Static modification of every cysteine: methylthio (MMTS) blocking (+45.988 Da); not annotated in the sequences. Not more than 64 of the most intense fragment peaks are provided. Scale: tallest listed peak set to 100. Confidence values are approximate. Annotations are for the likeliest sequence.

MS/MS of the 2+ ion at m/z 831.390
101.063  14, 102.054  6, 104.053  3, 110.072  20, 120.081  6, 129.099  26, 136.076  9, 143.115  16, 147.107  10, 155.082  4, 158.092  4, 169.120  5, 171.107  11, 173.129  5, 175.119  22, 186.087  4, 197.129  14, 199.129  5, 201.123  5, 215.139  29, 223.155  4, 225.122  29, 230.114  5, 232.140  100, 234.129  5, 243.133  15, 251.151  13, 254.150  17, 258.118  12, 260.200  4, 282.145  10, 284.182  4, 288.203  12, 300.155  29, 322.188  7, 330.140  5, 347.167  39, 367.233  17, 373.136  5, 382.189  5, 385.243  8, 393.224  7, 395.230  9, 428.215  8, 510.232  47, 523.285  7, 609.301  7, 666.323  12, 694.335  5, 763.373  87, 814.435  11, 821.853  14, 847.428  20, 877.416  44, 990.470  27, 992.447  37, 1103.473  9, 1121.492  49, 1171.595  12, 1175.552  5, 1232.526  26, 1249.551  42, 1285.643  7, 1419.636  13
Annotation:
mz,ion
175.119,y1+
232.140,y2+
347.167,y3+
510.232,y4+
609.301,y5+
666.323,y6+
763.373,y7+
382.189,y7++
877.416,y8+
992.447,y9+
1121.492,y10+
1249.551,y11+
1419.636,y13+
243.133,b2+
300.155,b3+
158.092,y1-NH3+
330.140,y3-NH3+
1103.473,y10-H2O+
1232.526,y11-NH3+
225.122,b2-H2O+
282.145,b3-H2O+
395.230,b4-H2O+
523.285,b5-H2O+
102.054,a1+
215.139,a2+
155.082,int. PG
254.150,int. PGV
373.136,int. QED
428.215,int. GLQE
136.076,imm. Y
Top candidate: ELGLQEDNPGVYN[Deamidated]GR
Confidence: 99%
Other contenders: nothing close
Molecular formula: C70H108N20O27 | Cleavages seen: 13 of 14 | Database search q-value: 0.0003 | From protein: Alpha-aminoadipic semialdehyde dehydrogenase (ALDH7A1, A0A8V0X4A6) | Position in protein: 41-55 | Taxon: Gallus gallus | Neutral mass: 1660.765 Da | Residues whose order the peaks leave open: E1-L2

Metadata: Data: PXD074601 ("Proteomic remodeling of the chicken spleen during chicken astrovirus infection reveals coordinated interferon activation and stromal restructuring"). In terms of species, the sample is from Gallus gallus. Sample conditions: strain: specific-pathogen-free White Leghorn; material: spleen; time: 4 days post-infection. The proteins were cleaved with trypsin. The instrument used was Q Exactive.